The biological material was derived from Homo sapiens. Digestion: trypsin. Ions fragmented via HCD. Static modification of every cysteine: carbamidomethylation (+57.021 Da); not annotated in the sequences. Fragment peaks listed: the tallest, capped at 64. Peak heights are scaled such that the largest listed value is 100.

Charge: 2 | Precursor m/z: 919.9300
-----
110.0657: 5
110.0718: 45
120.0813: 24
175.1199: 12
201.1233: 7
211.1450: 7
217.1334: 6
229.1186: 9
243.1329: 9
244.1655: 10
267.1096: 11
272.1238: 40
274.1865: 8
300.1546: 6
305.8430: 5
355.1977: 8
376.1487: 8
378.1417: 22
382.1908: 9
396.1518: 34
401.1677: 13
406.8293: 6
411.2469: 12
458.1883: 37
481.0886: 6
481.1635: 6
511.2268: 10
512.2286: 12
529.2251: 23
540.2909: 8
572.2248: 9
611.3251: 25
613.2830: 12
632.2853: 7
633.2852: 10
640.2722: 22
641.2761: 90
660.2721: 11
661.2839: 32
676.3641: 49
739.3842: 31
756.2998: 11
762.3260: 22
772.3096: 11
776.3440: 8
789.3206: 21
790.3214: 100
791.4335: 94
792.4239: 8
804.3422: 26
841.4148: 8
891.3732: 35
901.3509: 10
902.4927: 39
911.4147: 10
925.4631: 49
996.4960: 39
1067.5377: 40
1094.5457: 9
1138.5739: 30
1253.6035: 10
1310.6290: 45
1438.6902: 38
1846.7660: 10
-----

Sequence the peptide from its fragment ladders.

Precursor m/z 919.9300 at 2+ works out to 1837.845 Da neutral mass.

y ions, from the C-terminus, starting at water plus a proton (19.018):
y1 175.1199: +156.1021 = R
y2 274.1865: +99.0666 = V
y3 411.2469: +137.0604 = H
y4 540.2909: +129.0440 = E
y5 611.3251: +71.0342 = A
y6 739.3842: +128.0591 = Q
y7 925.4631: +186.0789 = W
y8 996.4960: +71.0329 = A
y9 1067.5377: +71.0417 = A
y10 1138.5739: +71.0362 = A
y11 1253.6035: +115.0296 = D
y12 1310.6290: +57.0255 = G
y? 1438.6902: +128.0612 = tentatively Q, or A + G, order unknown
Step from the final y ion to the whole peptide (MH+): 400.16 = residues not identified by this step

The b-ion series, read from the N-terminus, with a start of 1.007 (one proton):
b2 272.1238: +271.1165 = tentatively D + R, order unknown
b3 401.1677: +129.0439 = E
b4 458.1883: +57.0206 = G
b5 529.2251: +71.0368 = A
b? 772.3096: +243.0845 = tentatively D + Q, or E + N, or G + W, order unknown

Reading, N- to C-terminus: <gap 271.1165>EGAGDAAAWQAEHVR (unresolved stretches are given as masses).

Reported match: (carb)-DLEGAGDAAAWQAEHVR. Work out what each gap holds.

271.1165 = (carb)-DL (calculated 271.117)
Calculated mass 1837.834 Da; observed 1837.845 Da.

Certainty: 0.99
Labelled peaks:
| m/z | ion |
|---|---|
| 110.0718 | immonium H |
| 175.1199 | y1 |
| 272.1238 | b2 |
| 274.1865 | y2 |
| 300.1546 | internal-LEG |
| 401.1677 | b3 |
| 411.2469 | y3 |
| 458.1883 | b4 |
| 529.2251 | b5 |
| 540.2909 | y4 |
| 611.3251 | y5 |
| 739.3842 | y6 |
| 772.3096 | b8 |
| 911.4147 | precursor-NH3^2 |
| 925.4631 | y7 |
| 996.4960 | y8 |
| 1067.5377 | y9 |
| 1138.5739 | y10 |
| 1253.6035 | y11 |
| 1310.6290 | y12 |
| 1438.6902 | y14 |